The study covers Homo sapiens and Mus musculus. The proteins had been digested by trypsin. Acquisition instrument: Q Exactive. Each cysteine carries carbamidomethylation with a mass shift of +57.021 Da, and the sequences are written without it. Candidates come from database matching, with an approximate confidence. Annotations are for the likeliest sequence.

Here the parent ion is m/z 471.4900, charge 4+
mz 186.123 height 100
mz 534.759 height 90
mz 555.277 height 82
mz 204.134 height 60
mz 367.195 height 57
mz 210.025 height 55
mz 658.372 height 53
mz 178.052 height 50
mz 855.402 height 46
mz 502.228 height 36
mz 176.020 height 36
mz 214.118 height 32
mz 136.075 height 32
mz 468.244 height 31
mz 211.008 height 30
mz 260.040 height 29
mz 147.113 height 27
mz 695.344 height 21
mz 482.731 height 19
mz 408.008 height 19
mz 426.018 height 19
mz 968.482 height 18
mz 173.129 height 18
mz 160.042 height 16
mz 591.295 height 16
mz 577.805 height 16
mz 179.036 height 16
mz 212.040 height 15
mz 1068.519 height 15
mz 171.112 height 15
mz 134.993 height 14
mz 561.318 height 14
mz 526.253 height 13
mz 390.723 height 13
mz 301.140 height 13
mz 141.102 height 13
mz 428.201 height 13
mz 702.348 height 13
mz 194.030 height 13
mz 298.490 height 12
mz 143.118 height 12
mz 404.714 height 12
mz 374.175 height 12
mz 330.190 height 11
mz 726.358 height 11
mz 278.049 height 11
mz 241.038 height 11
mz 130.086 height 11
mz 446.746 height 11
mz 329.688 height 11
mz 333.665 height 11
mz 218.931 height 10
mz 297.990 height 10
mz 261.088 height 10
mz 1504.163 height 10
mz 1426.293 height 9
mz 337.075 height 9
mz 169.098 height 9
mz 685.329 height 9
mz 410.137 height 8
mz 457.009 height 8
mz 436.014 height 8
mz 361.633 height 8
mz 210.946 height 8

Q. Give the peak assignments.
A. a2 at 186.123, b9++ at 534.759, y5 at 555.277, y2 at 204.134, y3 at 367.195, b2 at 214.118, imm(Y) at 136.075, y4 at 468.244, y1 at 147.113, b6 at 695.344, b10++ at 591.295, b9 at 1068.519, b9-NH3++ at 526.253, y6 at 702.348, b7++ at 404.714, internal IME at 374.175, y1-NH3 at 130.086, internal ME at 261.088

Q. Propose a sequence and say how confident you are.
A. NVTKDHIMEIFSTYGK
Assignment confidence: secure, 99%
Also possible: n/a

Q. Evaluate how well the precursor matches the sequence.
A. The calculated m/z equals 471.4896; accordingly, the error equals +0.7 ppm.

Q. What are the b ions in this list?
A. b2, b6, b7, b9 and b10.